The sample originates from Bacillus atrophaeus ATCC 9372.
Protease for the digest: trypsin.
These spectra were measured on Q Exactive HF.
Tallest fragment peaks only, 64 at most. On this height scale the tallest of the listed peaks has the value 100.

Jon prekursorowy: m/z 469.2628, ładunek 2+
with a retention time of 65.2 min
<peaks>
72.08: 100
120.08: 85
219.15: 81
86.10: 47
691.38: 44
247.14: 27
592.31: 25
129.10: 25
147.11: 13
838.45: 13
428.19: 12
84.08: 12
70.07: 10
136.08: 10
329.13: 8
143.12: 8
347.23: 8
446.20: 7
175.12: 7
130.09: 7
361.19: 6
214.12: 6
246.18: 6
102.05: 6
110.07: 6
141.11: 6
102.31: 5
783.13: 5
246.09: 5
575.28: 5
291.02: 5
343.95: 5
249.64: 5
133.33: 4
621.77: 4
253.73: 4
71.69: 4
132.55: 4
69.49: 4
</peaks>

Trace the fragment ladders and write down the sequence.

With a charge of 2+, the precursor at m/z 469.2628 amounts to 936.511 Da as a neutral molecule.

The y series goes from the C-terminus, and its starting value is water plus a proton (19.018):
y1 147.11: +128.09 = K
y2 246.18: +99.07 = V
y3 347.23: +101.05 = T
y5 592.31: +245.08 = a gap that fits M + N (order open)
y6 691.38: +99.07 = V
y7 838.45: +147.07 = F
What is left from the last y ion to MH+: 99.07 = V

Result: VFV{245.08}TVK, incomplete where a mass is shown.

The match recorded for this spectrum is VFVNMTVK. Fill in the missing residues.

245.08 Da is NM, whose residues add up to 245.083.
Whole peptide: calculated 936.510 Da, measured 936.511.

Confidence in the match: 99%
Assigned peaks:
imm. V: 72.08
imm. K-NH3: 84.08
imm. F: 120.08
y1-H2O: 129.10
y1-NH3: 130.09
y1: 147.11
int. VN: 214.12
a2: 219.15
int. NM: 246.09
y2: 246.18
b2: 247.14
y3: 347.23
int. FVN: 361.19
int. VNMT: 446.20
y5-NH3: 575.28
y5: 592.31
y6: 691.38
y7: 838.45